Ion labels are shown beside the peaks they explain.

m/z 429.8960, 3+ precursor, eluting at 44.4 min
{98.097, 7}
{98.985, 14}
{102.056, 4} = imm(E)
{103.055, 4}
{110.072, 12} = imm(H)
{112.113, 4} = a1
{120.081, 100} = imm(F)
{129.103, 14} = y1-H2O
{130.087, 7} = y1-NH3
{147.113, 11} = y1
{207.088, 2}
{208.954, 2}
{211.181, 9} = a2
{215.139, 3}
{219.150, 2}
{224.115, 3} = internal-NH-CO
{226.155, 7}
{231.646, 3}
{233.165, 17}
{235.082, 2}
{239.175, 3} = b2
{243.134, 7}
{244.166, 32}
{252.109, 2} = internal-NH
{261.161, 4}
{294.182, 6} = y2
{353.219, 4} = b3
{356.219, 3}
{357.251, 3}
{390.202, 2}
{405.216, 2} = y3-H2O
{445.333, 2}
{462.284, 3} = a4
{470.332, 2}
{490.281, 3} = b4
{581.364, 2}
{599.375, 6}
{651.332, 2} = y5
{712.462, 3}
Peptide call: [+26.0157]-LVNHFVEEFK [very likely]
Modifications: an acetaldehyde adduct on the N-terminus | Calculated monoisotopic mass: 1286.6659 Da | Precursor neutral mass: 1286.666 Da | Order not fixed by the main ion series: L1-V2, V6-E8

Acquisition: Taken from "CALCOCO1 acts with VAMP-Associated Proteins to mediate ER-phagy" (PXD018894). Sample species: Homo sapiens. Experimental condition: strain: Flp-In T-REx HEK293; material: cell lysate; genotype: stable expression of EGFP-CALCOCO1; treatment: bait: EGFP-CALCOCO1; extract: GFP immunoprecipitate. The proteins were cleaved with trypsin. Fragmentation by HCD; spectra measured on Q Exactive.